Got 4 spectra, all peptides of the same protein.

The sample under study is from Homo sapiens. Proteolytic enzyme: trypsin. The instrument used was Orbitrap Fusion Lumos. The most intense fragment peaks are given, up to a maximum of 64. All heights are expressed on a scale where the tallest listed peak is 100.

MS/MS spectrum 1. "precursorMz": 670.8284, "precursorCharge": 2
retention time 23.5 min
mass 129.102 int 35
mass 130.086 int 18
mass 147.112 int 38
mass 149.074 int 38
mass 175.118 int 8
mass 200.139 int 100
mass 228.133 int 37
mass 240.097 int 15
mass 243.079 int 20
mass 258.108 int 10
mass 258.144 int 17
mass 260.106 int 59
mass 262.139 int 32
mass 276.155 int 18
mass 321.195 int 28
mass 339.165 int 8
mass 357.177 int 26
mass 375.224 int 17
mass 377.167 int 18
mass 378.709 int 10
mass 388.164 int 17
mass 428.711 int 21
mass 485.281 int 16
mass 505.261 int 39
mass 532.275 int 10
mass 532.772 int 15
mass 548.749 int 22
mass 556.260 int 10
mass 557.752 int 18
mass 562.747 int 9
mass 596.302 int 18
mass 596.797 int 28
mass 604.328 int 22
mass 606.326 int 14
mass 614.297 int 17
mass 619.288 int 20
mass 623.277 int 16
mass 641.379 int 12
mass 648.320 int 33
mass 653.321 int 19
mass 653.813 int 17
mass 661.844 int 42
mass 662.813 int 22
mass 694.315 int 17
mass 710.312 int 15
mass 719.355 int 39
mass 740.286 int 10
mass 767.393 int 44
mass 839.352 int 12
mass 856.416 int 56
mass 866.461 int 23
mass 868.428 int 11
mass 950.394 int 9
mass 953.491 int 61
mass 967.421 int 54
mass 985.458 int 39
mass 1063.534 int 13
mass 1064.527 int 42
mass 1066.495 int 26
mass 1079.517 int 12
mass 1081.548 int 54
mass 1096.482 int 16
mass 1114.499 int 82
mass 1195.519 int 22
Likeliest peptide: MQQSVYVKDDK - confident
Assigned peaks:
| m/z | ion |
|---|---|
| 953.491 | y8 |
| 260.106 | b2 |
| 1081.548 | y9 |
| 767.393 | y6 |
| 1064.527 | y9-NH3 |
| 505.261 | y4 |
| 147.112 | y1 |
| 129.102 | y1-H2O |
| 262.139 | y2 |
| 596.797 | y10-NH3++ |
| 866.461 | y7 |
| 604.328 | y5 |
| 243.079 | b2-NH3 |
| 596.302 | y10-H2O++ |
| 377.167 | y3 |
| 130.086 | y1-NH3 |
| 388.164 | b3 |
| 1063.534 | y9-H2O |
| 1079.517 | b9 |
| 532.275 | y9-H2O++ |

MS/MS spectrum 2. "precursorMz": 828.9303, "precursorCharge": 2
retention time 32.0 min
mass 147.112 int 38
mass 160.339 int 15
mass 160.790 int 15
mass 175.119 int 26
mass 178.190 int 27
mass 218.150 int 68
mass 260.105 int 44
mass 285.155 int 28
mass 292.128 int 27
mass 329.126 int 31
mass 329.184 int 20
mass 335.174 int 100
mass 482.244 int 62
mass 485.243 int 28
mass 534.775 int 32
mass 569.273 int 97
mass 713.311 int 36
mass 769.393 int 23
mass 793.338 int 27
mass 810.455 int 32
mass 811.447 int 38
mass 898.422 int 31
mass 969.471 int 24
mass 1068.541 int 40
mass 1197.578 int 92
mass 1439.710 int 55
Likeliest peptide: ERQQQVEAVELEAK - confident
Assigned peaks:
| m/z | ion |
|---|---|
| 1197.578 | b10 |
| 218.150 | y2 |
| 1439.710 | b12 |
| 1068.541 | b9 |
| 147.112 | y1 |
| 534.775 | b9++ |
| 485.243 | b8++ |
| 969.471 | b8 |
| 769.393 | b6 |
| 329.184 | y3-H2O |

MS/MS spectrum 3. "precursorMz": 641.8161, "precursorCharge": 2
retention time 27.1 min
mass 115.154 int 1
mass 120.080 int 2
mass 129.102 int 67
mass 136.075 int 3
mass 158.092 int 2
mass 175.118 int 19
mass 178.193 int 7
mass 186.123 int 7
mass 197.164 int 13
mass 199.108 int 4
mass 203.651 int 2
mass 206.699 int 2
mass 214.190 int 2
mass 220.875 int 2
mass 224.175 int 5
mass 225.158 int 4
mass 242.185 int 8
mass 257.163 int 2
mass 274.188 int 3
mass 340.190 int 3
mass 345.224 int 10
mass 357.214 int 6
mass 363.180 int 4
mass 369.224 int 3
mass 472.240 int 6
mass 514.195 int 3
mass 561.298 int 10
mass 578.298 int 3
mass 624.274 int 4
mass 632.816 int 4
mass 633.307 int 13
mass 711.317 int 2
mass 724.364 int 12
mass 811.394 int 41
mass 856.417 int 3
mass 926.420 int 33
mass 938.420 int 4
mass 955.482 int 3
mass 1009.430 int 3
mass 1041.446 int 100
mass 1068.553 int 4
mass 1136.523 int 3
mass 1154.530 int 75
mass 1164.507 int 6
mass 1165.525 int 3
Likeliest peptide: KLDDSYSEAVR - confident
Assigned peaks:
| m/z | ion |
|---|---|
| 1041.446 | y9 |
| 1154.530 | y10 |
| 811.394 | y7 |
| 926.420 | y8 |
| 175.118 | y1 |
| 633.307 | precursor-NH3++ |
| 724.364 | y6 |
| 561.298 | y5 |
| 345.224 | y3 |
| 242.185 | b2 |
| 472.240 | b4 |
| 357.214 | b3 |
| 224.175 | b2-H2O |
| 632.816 | precursor-H2O++ |
| 938.420 | b8 |
| 225.158 | b2-NH3 |
| 1136.523 | y10-H2O |
| 136.075 | imm. Y |
| 274.188 | y2 |
| 340.190 | b3-NH3 |
| 257.163 | y2-NH3 |
| 214.190 | a2 |
| 158.092 | y1-NH3 |

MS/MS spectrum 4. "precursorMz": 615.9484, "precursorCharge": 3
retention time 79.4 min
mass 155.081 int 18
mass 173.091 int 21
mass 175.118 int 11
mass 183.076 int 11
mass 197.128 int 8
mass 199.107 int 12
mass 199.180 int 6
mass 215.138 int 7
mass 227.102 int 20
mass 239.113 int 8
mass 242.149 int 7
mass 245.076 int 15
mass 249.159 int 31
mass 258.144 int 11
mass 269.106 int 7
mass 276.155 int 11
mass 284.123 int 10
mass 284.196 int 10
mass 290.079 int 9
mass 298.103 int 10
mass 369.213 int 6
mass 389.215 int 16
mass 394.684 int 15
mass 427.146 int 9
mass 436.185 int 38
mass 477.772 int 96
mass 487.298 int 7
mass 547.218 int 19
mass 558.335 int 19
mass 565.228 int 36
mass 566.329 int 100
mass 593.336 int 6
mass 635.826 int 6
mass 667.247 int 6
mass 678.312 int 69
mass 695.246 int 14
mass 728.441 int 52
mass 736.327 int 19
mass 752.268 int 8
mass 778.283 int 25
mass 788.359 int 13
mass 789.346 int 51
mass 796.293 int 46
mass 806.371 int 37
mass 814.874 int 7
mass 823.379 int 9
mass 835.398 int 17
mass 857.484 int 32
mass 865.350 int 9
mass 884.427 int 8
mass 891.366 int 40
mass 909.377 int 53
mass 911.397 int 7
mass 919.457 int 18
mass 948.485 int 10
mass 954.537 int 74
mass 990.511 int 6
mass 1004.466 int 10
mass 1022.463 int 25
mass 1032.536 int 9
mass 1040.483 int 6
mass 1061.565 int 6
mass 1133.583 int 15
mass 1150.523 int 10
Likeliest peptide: EADEMHTLLQLEC[Carbamidomethyl]EK - confident
Assigned peaks:
| m/z | ion |
|---|---|
| 678.312 | y5 |
| 909.377 | b8-H2O |
| 789.346 | y6-NH3 |
| 796.293 | b7-H2O |
| 436.185 | y3 |
| 806.371 | y6 |
| 565.228 | y4 |
| 1022.463 | b9-H2O |
| 173.091 | a2 |
| 547.218 | y4-H2O |
| 919.457 | y7 |
| 394.684 | y6-H2O++ |
| 245.076 | int(DE) |
| 1133.583 | y9 |
| 695.246 | b6-H2O |
| 788.359 | y6-H2O |
| 258.144 | y2-H2O |
| 276.155 | y2 |
| 183.076 | b2-H2O |
| 1150.523 | b10-H2O |
| 298.103 | b3-H2O |
| 1032.536 | y8 |
| 823.379 | y13++ |
| 427.146 | b4-H2O |
| 290.079 | int(EC[Carbamidomethyl]) |
| 197.128 | int(TL-H2O) |
| 239.113 | int(HT) |
| 269.106 | int(MH) |
| 814.874 | y13-NH3++ |
| 215.138 | int(TL) |
| 242.149 | int(LQ) |
| 635.826 | y10++ |
Apparently also in the isolation window: LYPEGLAQLAR, charge 2, m/z 615.84; its peaks: y1 175.118, y4 487.298, y5 558.335, y7 728.441, y8 857.484, y9 954.537

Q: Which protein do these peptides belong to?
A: Kinectin (KTN1, Q86UP2).

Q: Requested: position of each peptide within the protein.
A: MQQSVYVKDDK (671-681), ERQQQVEAVELEAK (1060-1073), EADEMHTLLQLECEK (1124-1138), KLDDSYSEAVR (1240-1250).

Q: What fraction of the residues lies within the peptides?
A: Residues covered: 51; residues in the protein: 1357; coverage: 4%.